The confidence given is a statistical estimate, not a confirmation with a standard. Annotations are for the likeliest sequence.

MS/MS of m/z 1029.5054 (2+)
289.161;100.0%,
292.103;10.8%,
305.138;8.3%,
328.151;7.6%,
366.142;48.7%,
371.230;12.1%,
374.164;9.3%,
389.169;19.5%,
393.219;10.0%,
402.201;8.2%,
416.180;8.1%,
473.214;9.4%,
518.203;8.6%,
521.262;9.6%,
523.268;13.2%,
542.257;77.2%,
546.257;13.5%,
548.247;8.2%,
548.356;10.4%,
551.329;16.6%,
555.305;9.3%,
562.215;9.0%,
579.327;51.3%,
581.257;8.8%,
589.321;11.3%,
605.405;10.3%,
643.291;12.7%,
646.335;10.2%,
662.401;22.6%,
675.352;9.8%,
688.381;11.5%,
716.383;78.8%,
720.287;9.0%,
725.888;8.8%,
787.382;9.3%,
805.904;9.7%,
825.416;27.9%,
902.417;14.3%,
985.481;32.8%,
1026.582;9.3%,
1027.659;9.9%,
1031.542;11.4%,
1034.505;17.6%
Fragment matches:
* 542.257 = y5
* 825.416 = y8 +PSV
* 371.230 = b4
* 579.327 = b6 +AH
* 716.383 = b7 +H
* 985.481 = b10 +PGD
* 551.329 = a6
Peptide call: VTVAAHHPGDFTPSVHASLD, probability 0.90
Mods: none; Theoretical neutral mass: 2056.9967 Da; Bonds covered: 6 of 19; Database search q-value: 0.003; Residues whose order the peaks leave open: V1-A4, A5-H6, P8-D10, F11-T12, P13-V15, H16-D20

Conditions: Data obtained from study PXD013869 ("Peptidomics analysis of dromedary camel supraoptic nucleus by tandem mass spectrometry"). Organism of origin: Camelus dromedarius. Keep in mind that nobody digested this sample with a protease before measuring it. Measurements were performed with impact HD as the instrument.